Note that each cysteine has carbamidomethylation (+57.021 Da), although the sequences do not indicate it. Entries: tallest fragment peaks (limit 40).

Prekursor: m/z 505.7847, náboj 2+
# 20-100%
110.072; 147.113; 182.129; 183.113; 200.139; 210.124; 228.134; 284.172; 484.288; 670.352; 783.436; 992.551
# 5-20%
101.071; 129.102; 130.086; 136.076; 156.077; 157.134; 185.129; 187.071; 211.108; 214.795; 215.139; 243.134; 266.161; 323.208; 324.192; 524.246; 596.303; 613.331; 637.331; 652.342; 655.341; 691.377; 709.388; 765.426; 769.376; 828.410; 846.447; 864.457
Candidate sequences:
  QVLGESLHK [0.99]
Modifications: none
Formula: C44H75N13O14
Calculated monoisotopic mass: 1009.5556 Da
Intensity explained: 73%
Backbone bonds with an ion: 6 of 8
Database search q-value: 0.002
Protein: Protein TSS isoform X1 (LOC107776855, A0A1S3YJJ8)
Termini: one end was not made by the enzyme
Peak assignments: 101.07 is a1, 110.07 is imm. H, 129.10 is y1-H2O, 130.09 is y1-NH3, 147.11 is y1, 187.07 is int GE, 200.14 is a2, 210.12 is b2-H2O, 211.11 is b2-NH3, 228.13 is b2, 266.16 is y2-H2O, 284.17 is y2, 323.21 is b3-H2O, 324.19 is b3-NH3, 484.29 is y4, 596.30 is b6-H2O, 613.33 is y5, 652.34 is y6-H2O, 670.35 is y6, 709.39 is b7-H2O, 765.43 is y7-H2O, 783.44 is y7, 846.45 is b8-H2O, 864.46 is b8

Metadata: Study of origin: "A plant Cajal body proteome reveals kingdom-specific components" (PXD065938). The material is from Nicotiana benthamiana. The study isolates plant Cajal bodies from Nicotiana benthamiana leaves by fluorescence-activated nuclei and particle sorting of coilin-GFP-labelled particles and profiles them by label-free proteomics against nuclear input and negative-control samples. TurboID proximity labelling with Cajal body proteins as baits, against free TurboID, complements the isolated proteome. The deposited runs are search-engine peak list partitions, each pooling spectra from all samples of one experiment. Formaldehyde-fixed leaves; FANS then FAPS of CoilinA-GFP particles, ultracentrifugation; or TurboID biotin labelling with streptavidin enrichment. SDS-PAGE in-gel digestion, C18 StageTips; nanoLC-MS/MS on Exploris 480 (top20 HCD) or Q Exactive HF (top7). Sample details: material: leaf; extract: streptavidin-enriched biotinylated proteins; treatment: biotin labelling; method: Q Exactive HF, top7; pooled peak list. The protease here was trypsin. The software merged each recognised isotope cluster into one peak at charge 1.